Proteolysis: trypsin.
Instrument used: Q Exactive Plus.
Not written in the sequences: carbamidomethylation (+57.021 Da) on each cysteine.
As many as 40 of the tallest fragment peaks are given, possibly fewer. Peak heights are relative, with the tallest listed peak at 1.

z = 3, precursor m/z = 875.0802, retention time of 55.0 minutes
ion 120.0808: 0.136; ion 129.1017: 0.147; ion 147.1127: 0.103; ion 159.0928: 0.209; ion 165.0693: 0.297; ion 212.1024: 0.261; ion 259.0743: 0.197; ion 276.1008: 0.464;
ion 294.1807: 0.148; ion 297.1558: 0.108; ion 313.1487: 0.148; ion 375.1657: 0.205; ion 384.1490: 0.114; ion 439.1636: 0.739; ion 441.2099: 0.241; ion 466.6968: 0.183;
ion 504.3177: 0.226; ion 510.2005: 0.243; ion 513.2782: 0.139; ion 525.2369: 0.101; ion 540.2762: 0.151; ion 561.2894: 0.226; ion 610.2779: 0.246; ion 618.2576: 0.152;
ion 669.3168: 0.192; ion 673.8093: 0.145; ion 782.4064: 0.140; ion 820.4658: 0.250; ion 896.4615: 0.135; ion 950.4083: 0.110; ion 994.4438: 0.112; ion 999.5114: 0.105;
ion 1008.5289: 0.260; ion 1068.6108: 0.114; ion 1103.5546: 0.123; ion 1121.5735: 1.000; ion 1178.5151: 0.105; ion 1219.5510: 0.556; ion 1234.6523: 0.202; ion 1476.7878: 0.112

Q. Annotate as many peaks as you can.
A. 147.1127 y1 | 294.1807 y2 | 504.3177 y4 | 994.4438 y8 | 1219.5510 y10 | 610.2779 y10²⁺ | 276.1008 b2 | 439.1636 b3 | 510.2005 b4 | 950.4083 b8 | 1178.5151 b10 | 129.1017 y1-H2O | 896.4615 y8-H3PO4 | 1121.5735 y10-H3PO4 | 561.2894 y10-H3PO4²⁺ | 1234.6523 y11-H3PO4 | 1476.7878 y13-H3PO4 | 1008.5289 y18-H3PO4²⁺ | 212.1024 b2-CH4SO | 259.0743 b2-NH3 | 375.1657 b3-CH4SO | 313.1487 internal PNT | 441.2099 internal PNTQ | 540.2762 internal PNTQV | 669.3168 internal PNTQVE | 120.0808 Imm-F

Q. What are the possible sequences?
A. M[Oxidation]QYAPNTQVEILPQGHES[Phospho]PIFK (0.99)

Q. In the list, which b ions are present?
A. b2, b3, b4, b8 and b10.

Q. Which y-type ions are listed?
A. y1, y2, y4, y8 and y10.

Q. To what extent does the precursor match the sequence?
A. The computed m/z is 875.0803; the error is therefore -0.1 ppm.